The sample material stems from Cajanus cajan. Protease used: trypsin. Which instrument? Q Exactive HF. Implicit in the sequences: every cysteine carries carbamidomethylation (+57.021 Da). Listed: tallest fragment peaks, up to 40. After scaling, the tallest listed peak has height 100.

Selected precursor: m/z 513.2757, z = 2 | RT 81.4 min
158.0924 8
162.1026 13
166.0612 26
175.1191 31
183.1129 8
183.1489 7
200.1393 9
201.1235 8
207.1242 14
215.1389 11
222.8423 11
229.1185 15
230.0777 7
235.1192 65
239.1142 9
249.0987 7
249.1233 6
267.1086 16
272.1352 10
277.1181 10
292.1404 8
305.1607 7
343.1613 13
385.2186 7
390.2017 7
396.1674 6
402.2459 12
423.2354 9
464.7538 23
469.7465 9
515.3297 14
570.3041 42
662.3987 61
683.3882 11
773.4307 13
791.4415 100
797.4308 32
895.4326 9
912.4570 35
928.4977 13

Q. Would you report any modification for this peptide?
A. No reportable modification.

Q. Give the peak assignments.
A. y1 = 175.1191, y3 = 423.2354, y4 = 570.3041, y5 = 683.3882, y6 = 797.4308, y7 = 912.4570, b2 = 229.1185, b3 = 343.1613, y1-NH3 = 158.0924, y2-NH3 = 305.1607, y7-NH3 = 895.4326, a2 = 201.1235

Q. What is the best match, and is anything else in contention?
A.
  IDNIFTFR 99%

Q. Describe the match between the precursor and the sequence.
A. With a calculated m/z of 513.2744, the error comes to +2.6 ppm.

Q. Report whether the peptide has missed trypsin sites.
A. No.

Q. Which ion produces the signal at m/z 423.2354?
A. You are looking at y3 at m/z 423.2354, which corresponds to the last 3 residues (TFR), charge 1+.

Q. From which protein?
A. Insulin-degrading enzyme (KK1_009741, A0A151TU43), residues 939 to 946.